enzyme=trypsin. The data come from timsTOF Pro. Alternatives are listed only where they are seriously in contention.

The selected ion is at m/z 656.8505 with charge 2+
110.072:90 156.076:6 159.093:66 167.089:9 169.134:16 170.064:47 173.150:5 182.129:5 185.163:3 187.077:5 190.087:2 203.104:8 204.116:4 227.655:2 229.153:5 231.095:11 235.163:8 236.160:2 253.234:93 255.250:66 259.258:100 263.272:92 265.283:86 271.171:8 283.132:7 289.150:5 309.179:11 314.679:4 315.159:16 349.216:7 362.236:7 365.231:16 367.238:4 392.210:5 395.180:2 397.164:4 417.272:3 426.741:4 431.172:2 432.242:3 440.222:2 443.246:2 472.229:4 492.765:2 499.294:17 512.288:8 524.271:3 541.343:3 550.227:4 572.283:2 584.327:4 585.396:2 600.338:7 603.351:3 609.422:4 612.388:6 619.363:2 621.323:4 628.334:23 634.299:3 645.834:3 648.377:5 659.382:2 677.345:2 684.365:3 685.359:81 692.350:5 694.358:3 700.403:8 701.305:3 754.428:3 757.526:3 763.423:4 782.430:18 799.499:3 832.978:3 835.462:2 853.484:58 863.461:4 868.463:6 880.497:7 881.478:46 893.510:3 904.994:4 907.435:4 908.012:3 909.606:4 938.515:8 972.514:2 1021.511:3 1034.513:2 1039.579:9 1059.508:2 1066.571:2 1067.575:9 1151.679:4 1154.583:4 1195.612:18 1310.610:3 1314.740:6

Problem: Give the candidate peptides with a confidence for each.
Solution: (tmtpro)-GHEGPVWQV
Estimated confidence: 95%

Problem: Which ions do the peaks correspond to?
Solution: Imm-H = 110.072 | Imm-W = 159.093 | b1 = 362.236 | b6-H2O++ = 432.242 | b2 = 499.294 | a3 = 600.338 | b3 = 628.334 | b4 = 685.359 | a6 = 853.484 | b6-H2O = 863.461 | b6 = 881.478 | b8 = 1195.612